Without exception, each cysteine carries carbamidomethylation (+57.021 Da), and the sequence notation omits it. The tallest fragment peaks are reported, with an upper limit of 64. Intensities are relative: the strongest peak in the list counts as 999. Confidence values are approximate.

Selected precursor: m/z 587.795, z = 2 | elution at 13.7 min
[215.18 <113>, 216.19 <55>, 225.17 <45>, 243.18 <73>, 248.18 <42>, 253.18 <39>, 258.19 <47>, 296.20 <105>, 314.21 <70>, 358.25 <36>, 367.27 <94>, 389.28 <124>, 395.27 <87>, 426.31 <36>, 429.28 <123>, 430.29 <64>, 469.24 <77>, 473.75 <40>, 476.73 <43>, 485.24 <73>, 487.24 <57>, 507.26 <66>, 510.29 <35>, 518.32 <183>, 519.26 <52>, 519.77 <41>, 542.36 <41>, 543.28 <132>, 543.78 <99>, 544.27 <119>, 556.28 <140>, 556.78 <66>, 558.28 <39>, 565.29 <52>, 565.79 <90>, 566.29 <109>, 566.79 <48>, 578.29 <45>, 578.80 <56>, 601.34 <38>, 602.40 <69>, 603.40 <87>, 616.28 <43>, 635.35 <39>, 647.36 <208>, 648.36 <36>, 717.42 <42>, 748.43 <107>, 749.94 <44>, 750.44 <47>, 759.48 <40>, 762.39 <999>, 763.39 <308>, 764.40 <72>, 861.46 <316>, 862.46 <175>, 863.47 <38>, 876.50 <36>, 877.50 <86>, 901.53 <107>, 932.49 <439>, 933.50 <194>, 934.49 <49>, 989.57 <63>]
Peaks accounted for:
389.28,y3+ +LEK
518.32,y4+ +E
647.36,y5+ +E
762.39,y6+ +D
861.46,y7+ +V
932.49,y8+ +A
243.18,b2+ +EL
314.21,b3+ +A
258.19,y2-H2O+
225.17,b2-H2O+
296.20,b3-H2O+
395.27,b4-H2O+
510.29,b5-H2O+
215.18,a2+
578.80,p-H2O++
519.26,y4+ M+1
648.36,y5+ M+1
763.39,y6+ M+1
862.46,y7+ M+1
933.50,y8+ M+1
Peptide matches:
#1 ELAVDEELEK | high, 99%
Modifications: none; Elemental formula: C50H83N11O21; Monoisotopic mass: 1173.5765 Da; Intensity explained: 56%; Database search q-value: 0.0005; Protein match: Nuclear protein localization protein 4 (NPL4, P33755); Species: Saccharomyces cerevisiae; Measured neutral mass: 1173.575 Da

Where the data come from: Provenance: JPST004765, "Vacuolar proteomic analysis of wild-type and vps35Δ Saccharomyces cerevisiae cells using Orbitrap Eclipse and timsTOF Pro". Species of origin: Saccharomyces cerevisiae. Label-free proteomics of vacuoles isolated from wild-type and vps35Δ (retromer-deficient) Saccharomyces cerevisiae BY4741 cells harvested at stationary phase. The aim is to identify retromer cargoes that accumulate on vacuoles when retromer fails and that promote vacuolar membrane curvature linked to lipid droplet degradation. Sample conditions: strain: BY4741; material: isolated vacuoles; genotype: vps35 deletion; time: stationary phase. Proteins were proteolysed with trypsin. Fragments were measured at unit resolution, so match them within 0.5 m/z.